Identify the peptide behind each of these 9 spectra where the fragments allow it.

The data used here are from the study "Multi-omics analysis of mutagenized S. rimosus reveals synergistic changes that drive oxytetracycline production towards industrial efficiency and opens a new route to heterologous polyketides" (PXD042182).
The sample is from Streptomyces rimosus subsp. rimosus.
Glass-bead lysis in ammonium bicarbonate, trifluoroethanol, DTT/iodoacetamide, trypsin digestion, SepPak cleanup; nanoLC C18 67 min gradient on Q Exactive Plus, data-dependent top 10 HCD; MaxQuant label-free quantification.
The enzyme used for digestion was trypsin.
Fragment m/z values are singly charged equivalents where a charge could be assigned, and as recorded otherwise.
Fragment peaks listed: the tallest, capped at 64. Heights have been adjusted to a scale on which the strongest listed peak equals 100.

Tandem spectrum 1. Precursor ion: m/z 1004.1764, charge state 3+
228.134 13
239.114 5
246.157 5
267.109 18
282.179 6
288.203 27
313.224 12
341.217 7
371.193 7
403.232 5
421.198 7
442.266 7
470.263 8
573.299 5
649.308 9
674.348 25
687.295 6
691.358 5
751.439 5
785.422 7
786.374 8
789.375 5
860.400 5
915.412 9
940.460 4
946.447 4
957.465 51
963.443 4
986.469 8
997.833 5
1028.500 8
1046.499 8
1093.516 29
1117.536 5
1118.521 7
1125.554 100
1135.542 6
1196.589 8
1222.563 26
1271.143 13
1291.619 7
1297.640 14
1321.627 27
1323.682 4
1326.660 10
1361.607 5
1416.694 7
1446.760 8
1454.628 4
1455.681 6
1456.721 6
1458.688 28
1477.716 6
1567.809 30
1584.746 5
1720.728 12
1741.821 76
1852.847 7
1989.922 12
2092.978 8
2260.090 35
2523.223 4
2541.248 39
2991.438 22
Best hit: VAGIEPALPAPTHTAESATAPAPADTPTEAR
Match confidence: confident
Explained intensity: 46% | Cleavages seen: 16 of 30 | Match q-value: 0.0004 | Protein: Stage II sporulation protein E (SpoIIE) (SRIMR7_19095, A0ABY3Z1R6) | Residues: 9-39 | Taxon: Streptomyces rimosus
Peak labels: 1125.554 y11, 957.465 y9, 2541.248 y26, 2260.090 y23, 674.348 y6, 1297.640 y13, 228.134 b3, 1271.143 y26(2+), 313.224 a4, 1326.660 y27-H2O(2+), 1196.589 y12, 1046.499 y21(2+), 470.263 b5, 1028.500 y10, 341.217 b4, 371.193 int. AGIE, 442.266 a5, 282.179 int. PAL, 751.439 b8, 860.400 y8, 789.375 y7, 573.299 y5, 246.157 y2, 239.114 int. TH, 1584.746 y16, 2523.223 y26-H2O

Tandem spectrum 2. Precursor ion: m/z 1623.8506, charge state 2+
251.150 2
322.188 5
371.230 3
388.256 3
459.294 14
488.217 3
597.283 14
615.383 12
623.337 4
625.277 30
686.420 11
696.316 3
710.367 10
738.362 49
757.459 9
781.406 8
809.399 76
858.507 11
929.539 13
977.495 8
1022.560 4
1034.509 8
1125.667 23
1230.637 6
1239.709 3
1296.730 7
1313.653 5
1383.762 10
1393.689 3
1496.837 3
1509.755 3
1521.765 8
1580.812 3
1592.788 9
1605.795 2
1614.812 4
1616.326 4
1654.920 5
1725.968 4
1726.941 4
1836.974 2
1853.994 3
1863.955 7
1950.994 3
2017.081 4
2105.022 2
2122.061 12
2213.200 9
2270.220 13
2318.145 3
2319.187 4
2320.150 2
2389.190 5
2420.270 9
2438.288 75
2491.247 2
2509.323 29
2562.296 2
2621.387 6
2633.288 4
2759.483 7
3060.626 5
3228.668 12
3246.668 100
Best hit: ADVMAHLAPAGPVYQAGTLSGNPVATAAGVAQLK
Match confidence: confident
Explained intensity: 77% | Cleavages seen: 23 of 33 | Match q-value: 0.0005 | Protein: Glutamate-1-semialdehyde 2,1-aminomutase (hemL2, A0ABY3Z3R8) | Residues: 286-319 | Taxon: Streptomyces rimosus
Peak labels: 809.399 b8, 2438.288 y26, 738.362 b7, 625.277 b6, 2509.323 y27, 1125.667 y12, 459.294 y4, 597.283 a6, 929.539 y10, 2270.220 y24, 615.383 y6, 2122.061 b22, 686.420 y7, 858.507 y9, 1383.762 y15, 710.367 a7, 757.459 y8, 2420.270 y26-H2O, 1592.788 b16, 2213.200 y23, 977.495 b10, 781.406 a8, 1521.765 b15, 1034.509 b11, 1863.955 b19, 2759.483 y29, 1296.730 y14, 1230.637 b13, 2389.190 b25, 3060.626 y32, 1654.920 y18, 322.188 int. AHL, 1725.968 y19, 2017.081 y21, 1239.709 y13, 1853.994 y20, 488.217 b5, 2318.145 b24, 1496.837 y16, 1393.689 b14, 388.256 y3, 1950.994 b20, 371.230 y3-NH3, 1836.974 y20-NH3, 2105.022 b22-NH3, 251.150 int. HL

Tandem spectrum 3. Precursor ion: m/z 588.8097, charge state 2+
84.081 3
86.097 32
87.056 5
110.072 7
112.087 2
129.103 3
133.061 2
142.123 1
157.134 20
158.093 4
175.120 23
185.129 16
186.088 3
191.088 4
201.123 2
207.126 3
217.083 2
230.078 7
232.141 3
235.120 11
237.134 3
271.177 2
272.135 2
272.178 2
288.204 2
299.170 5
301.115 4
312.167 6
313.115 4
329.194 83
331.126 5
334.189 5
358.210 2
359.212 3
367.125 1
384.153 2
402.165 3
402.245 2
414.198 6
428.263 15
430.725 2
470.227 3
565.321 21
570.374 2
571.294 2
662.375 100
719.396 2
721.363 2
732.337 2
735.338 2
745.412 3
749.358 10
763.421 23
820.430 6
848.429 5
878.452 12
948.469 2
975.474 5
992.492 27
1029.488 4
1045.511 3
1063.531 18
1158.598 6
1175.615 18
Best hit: LANDTPHVPGR
Match confidence: confident
Explained intensity: 88% | Cleavages seen: 10 of 10 | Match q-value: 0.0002 | Protein: Phosphoenolpyruvate carboxylase (ppc, A0ABY3Z4W4) | Residues: 355-365 | Taxon: Streptomyces rimosus
Peak labels: 662.375 y6, 329.194 y3, 86.097 imm L/I, 992.492 y9, 763.421 y7, 175.120 y1, 565.321 y5, 157.134 a2, 1063.531 y10, 185.129 b2, 428.263 y4, 878.452 y8, 235.120 int. PH, 749.358 b7, 230.078 int. ND, 110.072 imm H, 820.430 a8, 312.167 y3-NH3, 414.198 b4, 299.170 b3, 848.429 b8, 87.056 imm N, 331.126 int. NDT, 334.189 int. PHV, 975.474 y9-NH3, 301.115 int. AND, 158.093 y1-NH3, 313.115 int. NDT-H2O, 186.088 int. AN, 402.165 int. ANDT, 745.412 y7-H2O, 207.126 int. PH-CO, 232.141 y2, 1045.511 y10-H2O, 237.134 int. HV, 721.363 a7, 112.087 imm R-NH3, 217.083 int. DT, 732.337 b7-NH3, 430.725 y8-H2O(2+), 271.177 a3

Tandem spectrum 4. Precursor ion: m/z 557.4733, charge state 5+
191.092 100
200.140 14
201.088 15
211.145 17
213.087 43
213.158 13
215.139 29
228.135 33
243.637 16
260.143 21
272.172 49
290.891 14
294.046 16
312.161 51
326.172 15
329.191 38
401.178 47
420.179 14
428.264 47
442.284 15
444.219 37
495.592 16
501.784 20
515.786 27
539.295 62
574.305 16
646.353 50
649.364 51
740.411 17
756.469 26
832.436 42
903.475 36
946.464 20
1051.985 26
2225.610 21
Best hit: DRELGEDNVHIGPSDFVAWLDDRK
Match confidence: tentative
Peak labels: 646.353 y5, 401.178 b3, 832.436 y6, 903.475 y7

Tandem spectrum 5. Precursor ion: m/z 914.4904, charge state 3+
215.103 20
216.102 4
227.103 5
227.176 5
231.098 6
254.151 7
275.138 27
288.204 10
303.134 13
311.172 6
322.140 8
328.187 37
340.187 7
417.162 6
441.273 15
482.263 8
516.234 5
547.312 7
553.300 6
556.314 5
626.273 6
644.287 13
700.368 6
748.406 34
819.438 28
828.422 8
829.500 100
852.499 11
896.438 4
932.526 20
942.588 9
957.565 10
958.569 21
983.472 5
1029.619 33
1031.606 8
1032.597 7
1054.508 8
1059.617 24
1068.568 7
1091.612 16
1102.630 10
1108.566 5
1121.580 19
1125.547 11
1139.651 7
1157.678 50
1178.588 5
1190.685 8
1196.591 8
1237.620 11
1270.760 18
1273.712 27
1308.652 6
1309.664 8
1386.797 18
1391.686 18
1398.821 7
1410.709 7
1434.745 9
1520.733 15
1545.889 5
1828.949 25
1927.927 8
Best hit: VDTEAQPELAAAFQIQSIPTLMIVR
Match confidence: confident
Explained intensity: 36% | Cleavages seen: 13 of 24 | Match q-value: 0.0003 | Protein: Thioredoxin (trxC, A0ABY3ZC13) | Residues: 55-79 | Taxon: Streptomyces rimosus
Peak labels: 829.500 y7, 1157.678 y10, 1029.619 y9, 215.103 b2, 1270.760 y11, 644.287 b6, 1125.547 b11, 942.588 y8, 1196.591 b12, 482.263 int. PELAA, 1054.508 b10, 1398.821 y12, 340.187 int. PEL, 553.300 int. PELAAA, 417.162 int. DTEA, 516.234 b5, 983.472 b9, 1545.889 y13

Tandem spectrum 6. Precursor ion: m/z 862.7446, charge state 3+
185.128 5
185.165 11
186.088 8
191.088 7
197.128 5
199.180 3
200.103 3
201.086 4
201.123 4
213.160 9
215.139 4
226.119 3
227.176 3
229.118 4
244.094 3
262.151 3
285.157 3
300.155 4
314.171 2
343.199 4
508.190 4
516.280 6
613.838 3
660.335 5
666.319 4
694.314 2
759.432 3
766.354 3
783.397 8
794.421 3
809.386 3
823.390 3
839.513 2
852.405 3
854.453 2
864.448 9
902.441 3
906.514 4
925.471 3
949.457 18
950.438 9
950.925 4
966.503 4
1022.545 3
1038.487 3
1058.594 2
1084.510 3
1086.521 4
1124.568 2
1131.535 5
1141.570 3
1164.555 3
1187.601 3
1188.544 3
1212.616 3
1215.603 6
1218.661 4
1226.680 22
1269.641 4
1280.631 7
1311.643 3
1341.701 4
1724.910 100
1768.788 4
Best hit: VIIDFVMNHTSDQHPWFQESR
Match confidence: fairly confident
Explained intensity: 14% | Cleavages seen: 7 of 20 | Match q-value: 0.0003 | Protein: maltose alpha-D-glucosyltransferase (treS, A0ABY3YYL8) | Residues: 113-133 | Taxon: Streptomyces rimosus
Peak labels: 949.457 y7, 185.165 a2, 213.160 b2, 1768.788 y14, 666.319 y5, 1086.521 y8, 852.405 y6, 262.151 y2

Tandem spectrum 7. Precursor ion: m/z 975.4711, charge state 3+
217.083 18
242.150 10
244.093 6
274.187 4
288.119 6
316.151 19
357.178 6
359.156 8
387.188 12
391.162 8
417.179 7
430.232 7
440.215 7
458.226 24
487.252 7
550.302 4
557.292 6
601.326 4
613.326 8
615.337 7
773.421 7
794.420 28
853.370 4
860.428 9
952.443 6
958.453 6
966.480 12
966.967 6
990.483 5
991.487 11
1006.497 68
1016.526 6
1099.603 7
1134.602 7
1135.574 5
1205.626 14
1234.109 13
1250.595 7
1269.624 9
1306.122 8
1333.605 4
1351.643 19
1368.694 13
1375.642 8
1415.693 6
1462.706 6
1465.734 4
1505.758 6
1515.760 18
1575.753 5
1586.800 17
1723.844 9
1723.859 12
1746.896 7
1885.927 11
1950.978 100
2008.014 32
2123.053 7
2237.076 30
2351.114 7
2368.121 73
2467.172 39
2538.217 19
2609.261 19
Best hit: TDVAAVMNDGNLHAFYAKPDGTLQYGR
Match confidence: confident
Explained intensity: 73% | Cleavages seen: 18 of 26 | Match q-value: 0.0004 | Protein: Trypsin (SRIMR7_00110, A0ABY3YS49) | Residues: 275-301 | Taxon: Streptomyces rimosus
Peak labels: 1950.978 y17, 2368.121 y21, 1006.497 y9, 2467.172 y22, 2008.014 y18, 2237.076 y20, 794.420 y7, 458.226 b5, 316.151 b3, 2538.217 y23, 2609.261 y24, 1515.760 y13, 217.083 b2, 1586.800 y14, 1205.626 y11, 1234.109 y22(2+), 1368.694 y12, 387.188 b4, 1723.859 y15, 242.150 int. LQ, 1269.624 y23(2+), 1375.642 b26(2+), 440.215 b5-H2O, 2351.114 y21-NH3, 2123.053 y19, 430.232 a5, 1134.602 y10, 1462.706 precursor(2+), 357.178 int. DVAA, 557.292 b6

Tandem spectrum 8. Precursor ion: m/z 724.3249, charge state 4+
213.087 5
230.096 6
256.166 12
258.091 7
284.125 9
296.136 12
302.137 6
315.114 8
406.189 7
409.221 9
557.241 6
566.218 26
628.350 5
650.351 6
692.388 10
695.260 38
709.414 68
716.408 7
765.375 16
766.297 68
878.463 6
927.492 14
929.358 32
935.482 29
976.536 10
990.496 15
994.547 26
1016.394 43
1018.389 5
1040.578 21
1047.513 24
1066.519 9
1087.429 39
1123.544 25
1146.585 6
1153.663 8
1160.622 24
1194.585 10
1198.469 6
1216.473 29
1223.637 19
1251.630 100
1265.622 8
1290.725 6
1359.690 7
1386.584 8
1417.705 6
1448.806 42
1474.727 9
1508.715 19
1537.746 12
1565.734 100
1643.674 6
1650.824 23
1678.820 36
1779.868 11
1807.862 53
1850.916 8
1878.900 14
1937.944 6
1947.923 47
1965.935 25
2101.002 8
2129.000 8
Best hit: RRPAIDPTSPC(cam)PC(cam)GLEASYAEC(cam)C(cam)AR
Match confidence: confident
Explained intensity: 72% | Cleavages seen: 13 of 24 | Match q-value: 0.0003 | Protein: UPF0225 protein SRIMR7_00990 (SRIMR7_00990, A0ABY3YS08) | Residues: 8-32 | Taxon: Streptomyces rimosus
Peak labels: 1565.734 b14, 1251.630 b11, 766.297 y6, 709.414 b6, 1807.862 b16, 1947.923 b18-H2O, 1016.394 y8, 1087.429 y9, 695.260 y5, 1678.820 b15, 929.358 y7, 1216.473 y10, 994.547 b9, 566.218 y4, 1965.935 b18, 1650.824 a15, 1223.637 a11, 1508.715 b13, 1878.900 b17, 1537.746 a14, 1779.868 a16, 976.536 b9-H2O, 692.388 b6-NH3, 2129.000 b19, 1386.584 y12, 2101.002 a19, 1850.916 a17, 315.114 int. PC(cam)G, 406.189 y3, 258.091 int. PC(cam), 1198.469 y10-H2O, 1937.944 a18, 1643.674 y14, 557.241 int. PC(cam)GLE, 230.096 int. PC(cam)-CO, 213.087 int. DP

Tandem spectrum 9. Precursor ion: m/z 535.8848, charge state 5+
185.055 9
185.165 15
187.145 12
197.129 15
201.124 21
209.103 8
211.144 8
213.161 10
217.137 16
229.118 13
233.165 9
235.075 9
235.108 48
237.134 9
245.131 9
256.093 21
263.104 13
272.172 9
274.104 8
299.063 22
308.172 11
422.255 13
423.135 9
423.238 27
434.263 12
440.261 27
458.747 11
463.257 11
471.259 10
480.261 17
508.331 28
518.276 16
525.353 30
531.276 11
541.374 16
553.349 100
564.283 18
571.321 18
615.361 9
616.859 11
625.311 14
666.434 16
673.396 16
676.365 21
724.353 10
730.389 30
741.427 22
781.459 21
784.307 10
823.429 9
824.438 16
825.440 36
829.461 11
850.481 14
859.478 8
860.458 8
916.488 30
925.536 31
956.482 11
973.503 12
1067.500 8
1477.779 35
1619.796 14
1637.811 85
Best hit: RPVSLLDSAVC(cam)GGSHDGLLAVHSLSK
Match confidence: fairly confident
Explained intensity: 43% | Cleavages seen: 9 of 25 | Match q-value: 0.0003 | Protein: LL-diaminopimelate aminotransferase (dapL1, A0ABY3YSN7) | Residues: 194-219 | Taxon: Streptomyces rimosus
Peak labels: 553.349 b5, 1637.811 y16, 1477.779 y15, 525.353 a5, 730.389 y15-H2O(2+), 423.238 b4-NH3, 440.261 b4, 741.427 y7, 256.093 int. DSA-H2O, 781.459 b7, 571.321 y5, 666.434 b6, 850.481 b8-H2O, 1619.796 y16-H2O, 422.255 b4-H2O, 434.263 y4, 308.172 int. AVH, 237.134 b2-NH3, 274.104 int. DSA